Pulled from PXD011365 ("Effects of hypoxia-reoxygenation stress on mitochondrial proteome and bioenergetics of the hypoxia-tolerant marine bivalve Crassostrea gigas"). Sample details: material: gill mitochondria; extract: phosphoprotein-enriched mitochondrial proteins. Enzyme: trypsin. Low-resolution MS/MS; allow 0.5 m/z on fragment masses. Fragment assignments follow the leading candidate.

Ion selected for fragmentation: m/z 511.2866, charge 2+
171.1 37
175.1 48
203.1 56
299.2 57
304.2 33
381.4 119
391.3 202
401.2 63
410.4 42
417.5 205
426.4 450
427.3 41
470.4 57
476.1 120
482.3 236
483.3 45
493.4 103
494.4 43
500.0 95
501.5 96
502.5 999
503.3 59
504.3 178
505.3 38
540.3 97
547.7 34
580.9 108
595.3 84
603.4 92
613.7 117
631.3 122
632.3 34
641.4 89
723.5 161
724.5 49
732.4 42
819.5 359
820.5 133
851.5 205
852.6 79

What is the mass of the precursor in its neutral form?
Computed: 1020.559 Da. Method: (m/z − 1.00728) × 2.

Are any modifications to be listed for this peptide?
No, none to report.

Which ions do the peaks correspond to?
381.4 (y3 +FSK), 482.3 (y4 +T), 595.3 (y5 +L), 723.5 (y6 +Q), 851.5 (y7 +Q), 426.4 (y7(2+)), 476.1 (y8(2+) +V), 171.1 (b2 +AV), 299.2 (b3 +Q), 540.3 (b5 +QL), 641.4 (b6 +T), 502.5 (precursor-H2O(2+)), 483.3 (y4+i), 724.5 (y6+i), 852.6 (y7+i)

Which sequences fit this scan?
AVQQLTFSK (very high, 99%)

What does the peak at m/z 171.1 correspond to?
Peak m/z 171.1 -> b2: the first 2 residues (AV), charge 1+.